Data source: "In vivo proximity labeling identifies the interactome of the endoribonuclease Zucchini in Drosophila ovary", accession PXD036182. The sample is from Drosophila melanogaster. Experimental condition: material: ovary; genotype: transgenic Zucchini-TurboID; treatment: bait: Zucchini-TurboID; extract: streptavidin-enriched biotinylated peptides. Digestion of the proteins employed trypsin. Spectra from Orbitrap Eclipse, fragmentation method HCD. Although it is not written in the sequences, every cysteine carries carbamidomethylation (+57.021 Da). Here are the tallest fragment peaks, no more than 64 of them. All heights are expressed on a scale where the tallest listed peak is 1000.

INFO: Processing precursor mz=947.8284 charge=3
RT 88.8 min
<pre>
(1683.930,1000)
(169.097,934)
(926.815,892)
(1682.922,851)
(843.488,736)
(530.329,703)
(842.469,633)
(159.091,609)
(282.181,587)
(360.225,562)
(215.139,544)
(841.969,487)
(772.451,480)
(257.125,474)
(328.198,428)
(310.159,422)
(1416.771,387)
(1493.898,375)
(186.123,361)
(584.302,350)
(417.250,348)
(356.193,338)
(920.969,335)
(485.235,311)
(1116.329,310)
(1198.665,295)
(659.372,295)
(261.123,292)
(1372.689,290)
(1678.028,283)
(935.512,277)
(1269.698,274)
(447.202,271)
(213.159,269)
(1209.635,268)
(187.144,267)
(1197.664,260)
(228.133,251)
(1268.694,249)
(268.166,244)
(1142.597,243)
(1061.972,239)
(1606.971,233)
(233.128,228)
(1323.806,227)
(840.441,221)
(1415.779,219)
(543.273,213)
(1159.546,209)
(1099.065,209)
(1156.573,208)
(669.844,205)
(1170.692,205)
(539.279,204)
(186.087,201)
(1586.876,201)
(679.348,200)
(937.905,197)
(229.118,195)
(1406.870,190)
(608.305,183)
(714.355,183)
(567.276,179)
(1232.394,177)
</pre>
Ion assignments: 159.091 = imm(W), 257.125 = b3, 268.166 = int. PGL, 328.198 = a4, 356.193 = b4, 360.225 = y3, 447.202 = int. PYW, 485.235 = b5, 530.329 = y5, 567.276 = b6-NH3, 584.302 = b6, 659.372 = y6, 772.451 = y7, 840.441 = int. PGLFAK(bio), 841.969 = y14 2+, 842.469 = y14 2+ iso1, 843.488 = y8, 1156.573 = b19 2+, 1159.546 = b10, 1197.664 = y9, 1198.665 = y9 iso1, 1268.694 = y10, 1269.698 = y10 iso1, 1415.779 = y11, 1682.922 = y14, 1683.930 = y14 iso1
Call: AANVEVEPYWPGLFAK(bio)ALEGINVK (prob. 90%)
Chemical formula: C133H201N31O36S
Calculated mass: 2840.4571 Da
Mass error: +2.2 ppm
Bonds covered: 13 of 23
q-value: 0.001
Source protein: Large ribosomal subunit protein P1 (RpLP1, P08570)
Organism: Drosophila melanogaster
Neutral mass: 2840.463 Da
Order not fixed by the main ion series: A1-N3, E7-W10, P11-L13, G20-I21, N22-K24